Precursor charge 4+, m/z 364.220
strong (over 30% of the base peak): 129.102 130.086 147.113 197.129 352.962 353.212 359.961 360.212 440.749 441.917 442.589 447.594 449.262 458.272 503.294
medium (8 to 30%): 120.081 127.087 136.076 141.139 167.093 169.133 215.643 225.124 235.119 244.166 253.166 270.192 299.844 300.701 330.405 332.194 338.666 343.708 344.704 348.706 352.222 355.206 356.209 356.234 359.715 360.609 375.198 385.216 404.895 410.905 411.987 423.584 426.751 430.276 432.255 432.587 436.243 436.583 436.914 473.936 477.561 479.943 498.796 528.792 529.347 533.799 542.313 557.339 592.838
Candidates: {"IRTSVH(+57.02)FRRPK": 0.90}
Mods: carbamidomethylation on H6
Molecular formula: C64H108N24O15
Theoretical neutral mass: 1452.8426 Da
Share of listed intensity explained: 48%
Bonds covered: 8 of 10
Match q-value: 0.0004
Species: Trichoplusia ni
Order not fixed by the main ion series: F7-R9
Peak annotations:
120.081: imm. F
127.087: b2-17(2+)
129.102: y1-18
130.086: y1-17
147.113: y1
244.166: y2
253.166: b2-17
270.192: b2
299.844: y6(3+)
343.708: y5-17(2+)
352.222: y5(2+)
359.715: precursor-18(4+)
359.961: precursor-17(4+)
360.212: precursor-17(4+)+i
430.276: a4
436.583: b10(3+)
447.594: y10(3+)
449.262: y6(2+)
458.272: b4
498.796: y7(2+)
529.347: a5
533.799: y8-17(2+)
542.313: y8(2+)
557.339: b5
592.838: y9(2+)

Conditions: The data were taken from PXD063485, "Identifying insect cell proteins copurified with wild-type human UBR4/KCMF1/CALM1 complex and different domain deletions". The sample derives from Trichoplusia ni. Conditions of this sample: strain: High Five cells; material: purified recombinant human UBR4/KCMF1/CALM1 complex with copurified insect proteins; extract: HisTrap affinity and size-exclusion purification. Proteins were digested with trypsin. Fragmentation: HCD; instrument: Orbitrap Exploris 480.